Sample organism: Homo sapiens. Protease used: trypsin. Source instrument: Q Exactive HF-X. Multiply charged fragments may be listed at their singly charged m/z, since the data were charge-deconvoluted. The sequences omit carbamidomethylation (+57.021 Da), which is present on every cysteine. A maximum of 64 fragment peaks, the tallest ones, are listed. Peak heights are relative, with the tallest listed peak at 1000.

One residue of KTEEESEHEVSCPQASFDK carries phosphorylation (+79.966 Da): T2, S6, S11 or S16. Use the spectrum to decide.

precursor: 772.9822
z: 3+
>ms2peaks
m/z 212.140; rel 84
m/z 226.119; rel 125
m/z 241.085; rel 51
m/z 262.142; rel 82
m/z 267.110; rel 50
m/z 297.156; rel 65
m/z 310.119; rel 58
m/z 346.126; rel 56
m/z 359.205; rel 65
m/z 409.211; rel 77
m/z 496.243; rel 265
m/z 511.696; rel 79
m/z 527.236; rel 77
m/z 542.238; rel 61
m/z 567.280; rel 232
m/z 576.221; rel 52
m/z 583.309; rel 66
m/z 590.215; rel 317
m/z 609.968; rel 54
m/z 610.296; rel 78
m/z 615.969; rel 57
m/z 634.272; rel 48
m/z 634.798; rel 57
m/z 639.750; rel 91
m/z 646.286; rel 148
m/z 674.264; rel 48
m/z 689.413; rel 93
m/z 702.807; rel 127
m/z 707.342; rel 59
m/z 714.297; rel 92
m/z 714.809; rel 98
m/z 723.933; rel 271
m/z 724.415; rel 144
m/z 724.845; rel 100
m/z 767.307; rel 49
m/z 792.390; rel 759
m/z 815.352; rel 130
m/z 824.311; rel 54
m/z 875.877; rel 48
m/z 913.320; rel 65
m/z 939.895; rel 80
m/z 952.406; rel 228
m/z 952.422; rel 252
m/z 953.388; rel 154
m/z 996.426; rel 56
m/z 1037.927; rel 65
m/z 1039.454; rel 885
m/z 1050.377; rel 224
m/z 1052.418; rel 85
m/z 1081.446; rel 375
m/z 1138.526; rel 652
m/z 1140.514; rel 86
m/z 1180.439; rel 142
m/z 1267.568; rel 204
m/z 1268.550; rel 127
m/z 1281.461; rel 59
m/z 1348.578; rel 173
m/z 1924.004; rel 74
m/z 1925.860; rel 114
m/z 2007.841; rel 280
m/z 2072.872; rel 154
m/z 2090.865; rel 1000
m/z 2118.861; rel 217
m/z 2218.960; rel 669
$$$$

The position is T2, as in KT(+79.97)EEESEHEVSCPQASFDK. For b2 at 310.119, y16^2 at 939.895 and y17 at 2007.841, T2 gives a match and placement on S6 gives none. Compatible with b9^2 at 590.215, y9 at 1039.454 and y10 at 1138.526: T2. Not compatible: S11. Judged by y7 at 792.390, y9 at 1039.454 and y10 at 1138.526, the fit is to T2 and not to S16.

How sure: fairly high
Ion assignments: 2090.865: y18-98, 1039.454: y9, 792.390: y7, 1138.526: y10, 1081.446: b9-98, 590.215: b9^2, 2007.841: y17, 496.243: y4, 952.422: y8, 567.280: y5, 952.406: b8-98, 1050.377: b8, 1267.568: y11, 2072.872: b18-98, 646.286: int PQASFD, 815.352: b7-98, 702.807: y12^2, 226.119: int PQ, 714.297: b12-98^2, 639.750: b10^2, 212.140: b2-98, 262.142: y2, 939.895: y16^2, 409.211: y3, 297.156: int PQA, 913.320: b7, 310.119: b2, 346.126: int EES, 267.110: int EH, 767.307: p-17^3, 674.264: b11-18^2